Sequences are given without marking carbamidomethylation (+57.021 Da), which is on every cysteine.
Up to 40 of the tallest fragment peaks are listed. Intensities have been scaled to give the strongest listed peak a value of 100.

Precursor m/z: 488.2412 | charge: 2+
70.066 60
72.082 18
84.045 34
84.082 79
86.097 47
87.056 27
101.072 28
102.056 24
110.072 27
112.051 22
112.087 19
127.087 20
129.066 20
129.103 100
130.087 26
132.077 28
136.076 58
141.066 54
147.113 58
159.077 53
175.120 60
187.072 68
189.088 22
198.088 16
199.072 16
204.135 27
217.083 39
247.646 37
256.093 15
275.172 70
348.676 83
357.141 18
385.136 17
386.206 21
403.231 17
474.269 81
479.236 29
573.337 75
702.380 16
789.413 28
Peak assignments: 147.113 y1 +K; 204.135 y2 +G; 275.172 y3 +A; 403.231 y4 +Q; 474.269 y5 +A; 573.337 y6 +V; 702.380 y7 +E; 789.413 y8 +S; 187.072 b2 +AD; 129.103 y1-H2O; 130.087 y1-NH3; 386.206 y4-NH3; 256.093 b3-H2O; 385.136 b4-H2O; 159.077 a2; 479.236 precursor-H2O++; 72.082 imm(V); 84.045 imm(E-H2O); 84.082 imm(K-NH3); 101.072 imm(Q); 102.056 imm(E)
Ranked matches:
1. ADSEVAQAGK [0.99]
Modified residues: none
Theoretical neutral mass: 974.4669 Da
Bond coverage: 8 of 9
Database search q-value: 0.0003
Protein match: E3 ubiquitin-protein ligase TRIM33 (TRIM33, Q9UPN9)
Location: 1058-1067
Organism: Homo sapiens
Measured neutral mass: 974.468 Da
Residues the ladder does not order: A1-D2

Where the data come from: This one is from Homo sapiens. Urea denaturation and sonication, DTT reduction, iodoacetamide alkylation, LysC/trypsin overnight digestion, C18 StageTip cleanup; label-free LC-MS/MS on Orbitrap instruments. Recorded for this sample: time: 1 h; method: label-free. The peptides result from digestion with trypsin. Fragmentation by HCD.